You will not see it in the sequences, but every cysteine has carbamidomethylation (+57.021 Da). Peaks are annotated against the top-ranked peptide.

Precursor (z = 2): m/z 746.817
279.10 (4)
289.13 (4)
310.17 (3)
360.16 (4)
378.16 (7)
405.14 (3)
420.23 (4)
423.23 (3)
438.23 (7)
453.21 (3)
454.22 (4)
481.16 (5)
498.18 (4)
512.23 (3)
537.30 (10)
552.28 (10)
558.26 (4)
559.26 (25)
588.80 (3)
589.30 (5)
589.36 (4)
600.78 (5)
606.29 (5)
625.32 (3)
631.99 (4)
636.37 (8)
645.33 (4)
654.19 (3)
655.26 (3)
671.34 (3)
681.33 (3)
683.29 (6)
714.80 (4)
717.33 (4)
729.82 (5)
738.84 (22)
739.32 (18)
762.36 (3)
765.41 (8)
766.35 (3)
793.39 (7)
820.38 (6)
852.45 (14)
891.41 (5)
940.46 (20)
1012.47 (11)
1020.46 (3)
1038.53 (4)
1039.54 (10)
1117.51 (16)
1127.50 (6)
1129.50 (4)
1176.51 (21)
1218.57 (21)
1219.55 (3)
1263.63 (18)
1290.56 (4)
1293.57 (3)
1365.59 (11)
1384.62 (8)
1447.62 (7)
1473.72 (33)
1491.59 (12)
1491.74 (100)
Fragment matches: [(310.17, "y2 +YK"), (438.23, "y3 +Q"), (537.30, "y4 +V"), (636.37, "y5 +V"), (765.41, "y6 +E"), (852.45, "y7 +S"), (1012.47, "y8 +C"), (1127.50, "y9 +D"), (1290.56, "y10 +Y"), (481.16, "b4")]
Top hit: DSYDCSEVVQYK [strong, 90%]
Modifications: only the fixed ones; Monoisotopic mass: 1491.6188 Da; Share of listed intensity explained: 13%; Backbone bonds with an ion: 9 of 11; Neutral mass: 1491.619 Da

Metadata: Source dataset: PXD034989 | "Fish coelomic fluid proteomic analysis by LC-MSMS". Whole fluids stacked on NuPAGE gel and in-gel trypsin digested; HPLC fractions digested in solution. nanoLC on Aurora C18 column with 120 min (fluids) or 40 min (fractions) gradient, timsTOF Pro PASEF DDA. Proteolysis was carried out with trypsin. Spectrometer: timsTOF Pro.